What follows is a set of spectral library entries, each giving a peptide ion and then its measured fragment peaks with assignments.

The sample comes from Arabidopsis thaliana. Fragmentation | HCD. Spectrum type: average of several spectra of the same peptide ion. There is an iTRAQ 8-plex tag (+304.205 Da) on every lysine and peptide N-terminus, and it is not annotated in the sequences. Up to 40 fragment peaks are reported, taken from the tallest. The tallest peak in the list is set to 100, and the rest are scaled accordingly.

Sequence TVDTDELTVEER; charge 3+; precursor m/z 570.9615
862.457   17.9
836.417   24.5
746.403   9.0 [y(6)]
633.319   37.3 [y(5)]
620.351   23.3 [b(3)]
603.382   21.9
532.273   24.4 [y(4)]
505.328   14.8 [b(2)]
451.313   14.7
433.204   17.3 [y(3)]
406.256   30.4 [b(1)]
388.246   32.2
362.230   14.3
304.161   43.5 [y(2)]
269.125   13.6
249.159   31.7
219.194   13.4
217.082   15.7
203.183   23.1
201.184   31.8
201.124   19.0
199.070   16.0
175.119   100.0 [y(1)]
173.128   29.4
163.097   28.2
160.088   21.0
158.092   26.0 [y(1)-NH3]
157.097   15.1
156.076   13.0
145.100   12.4
141.092   16.9
140.070   20.5
136.075   91.9
110.071   10.7
109.451   11.4
102.054   20.2 [E immonium]
Confidence: 0.99